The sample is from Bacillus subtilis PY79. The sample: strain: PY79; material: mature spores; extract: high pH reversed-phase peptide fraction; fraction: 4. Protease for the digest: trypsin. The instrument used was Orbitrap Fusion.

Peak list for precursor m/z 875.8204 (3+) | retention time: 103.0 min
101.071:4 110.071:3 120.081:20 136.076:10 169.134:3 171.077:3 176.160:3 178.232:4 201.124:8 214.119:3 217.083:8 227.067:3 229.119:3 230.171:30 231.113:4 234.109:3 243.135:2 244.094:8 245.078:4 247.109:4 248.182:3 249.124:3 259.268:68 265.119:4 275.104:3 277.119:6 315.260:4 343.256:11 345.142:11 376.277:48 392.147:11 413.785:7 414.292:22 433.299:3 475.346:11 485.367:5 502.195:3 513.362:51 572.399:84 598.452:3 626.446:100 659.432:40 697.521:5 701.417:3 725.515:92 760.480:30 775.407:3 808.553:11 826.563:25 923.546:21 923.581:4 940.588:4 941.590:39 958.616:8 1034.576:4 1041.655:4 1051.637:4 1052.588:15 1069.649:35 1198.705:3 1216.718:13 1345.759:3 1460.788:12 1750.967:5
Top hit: (tmt)-IAVLVTDQFEDIEYTSPVK(tmt)
Estimated confidence: almost certain, 99%
Chemical formula: C115[13C]8H195N23[15N]2O37; Calculated monoisotopic mass: 2624.4355 Da; Precursor error: +1.5 ppm; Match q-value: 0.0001; Source protein: Putative cysteine protease YraA (yraA, O06006); Neutral mass: 2624.439 Da; Residues whose order the peaks leave open: none
Peak assignments: y1 at 376.277, y2 at 475.346, y3 at 572.399, y4 at 659.432, y5 at 760.480, y6 at 923.546, y7 at 1052.588, b1 at 343.256, b2 at 414.292, b3 at 513.362, b4 at 626.446, b5 at 725.515, b6 at 826.563, b7 at 941.590, b8 at 1069.649, b9 at 1216.718, b10 at 1345.759, b11 at 1460.788, y7-H2O at 1034.576, b6-H2O at 808.553, b7-H2O at 923.581, b8-H2O at 1051.637, b9-H2O at 1198.705, a1 at 315.260, a3 at 485.367, a4 at 598.452, a5 at 697.521, a8 at 1041.655, int VT at 201.124, int TD at 217.083, int ED-H2O at 227.067, int DI at 229.119, int IE at 243.135, int DQ at 244.094, int ED at 245.078, int YT-H2O at 247.109, int FE-CO at 249.124, int YT at 265.119, int FE at 277.119, int TDQ at 345.142, int FED at 392.147, imm. Q at 101.071, imm. F at 120.081, imm. Y at 136.076, cleaved tag at 230.171